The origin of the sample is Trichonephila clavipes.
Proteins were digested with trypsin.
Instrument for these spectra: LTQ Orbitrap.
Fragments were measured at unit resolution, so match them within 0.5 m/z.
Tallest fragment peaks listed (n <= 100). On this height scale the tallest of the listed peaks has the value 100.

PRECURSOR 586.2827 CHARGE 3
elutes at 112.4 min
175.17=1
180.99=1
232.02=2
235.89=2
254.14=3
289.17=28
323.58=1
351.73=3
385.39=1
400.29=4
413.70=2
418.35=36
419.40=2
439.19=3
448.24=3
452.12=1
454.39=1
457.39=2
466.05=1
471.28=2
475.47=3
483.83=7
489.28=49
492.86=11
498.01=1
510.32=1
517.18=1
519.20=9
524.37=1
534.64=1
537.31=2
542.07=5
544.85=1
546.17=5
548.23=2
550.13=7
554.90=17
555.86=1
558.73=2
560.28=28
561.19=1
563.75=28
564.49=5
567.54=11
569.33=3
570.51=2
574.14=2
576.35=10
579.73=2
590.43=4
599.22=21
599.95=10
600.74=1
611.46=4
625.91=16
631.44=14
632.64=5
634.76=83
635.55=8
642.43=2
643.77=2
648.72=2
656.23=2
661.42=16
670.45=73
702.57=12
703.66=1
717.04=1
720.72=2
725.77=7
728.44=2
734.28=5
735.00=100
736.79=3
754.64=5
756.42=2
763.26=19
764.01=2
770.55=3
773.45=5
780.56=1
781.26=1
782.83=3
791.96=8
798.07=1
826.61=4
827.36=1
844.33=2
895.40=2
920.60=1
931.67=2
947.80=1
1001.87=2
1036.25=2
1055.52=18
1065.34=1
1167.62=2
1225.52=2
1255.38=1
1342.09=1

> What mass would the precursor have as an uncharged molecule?
Taking the proton mass 1.00728 off the m/z and then multiplying by 3 gives 1755.826 Da.

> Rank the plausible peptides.
GRGPGGESGASAAAAAAEGGR - 0.99

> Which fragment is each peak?
b3-NH3: 254.14
y3: 289.17
y8 2+: 351.73
y4-H2O: 400.29
y4: 418.35
y4 13C: 419.40
b11-H2O 2+: 448.24
b12-H2O 2+: 483.83
y5: 489.28
b12 2+ or y12-H2O 2+: 492.86
b13-H2O 2+: 519.20
b14-H2O 2+: 554.90
y6: 560.28
y6 13C: 561.19
b14 2+: 563.75
y20 3+: 567.54
b15-H2O 2+: 590.43
b15 2+: 599.22
b7: 611.46
b16-H2O 2+: 625.91
y7: 631.44
y7 13C: 632.64
b16 2+: 634.76
b17-H2O 2+: 661.42
b17 2+: 670.45
y8: 702.57
y8 13C: 703.66
b18 2+: 735.00
b19 2+ or y19-H2O 2+: 763.26
y9: 773.45
b20 2+: 791.96
y10: 844.33
b11-H2O: 895.40
b13: 1055.52

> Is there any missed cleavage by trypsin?
Cleavage did not occur after R2; the total is 1.

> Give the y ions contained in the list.
y3, y4, y5, y6, y7, y8, y9, y10 and y20.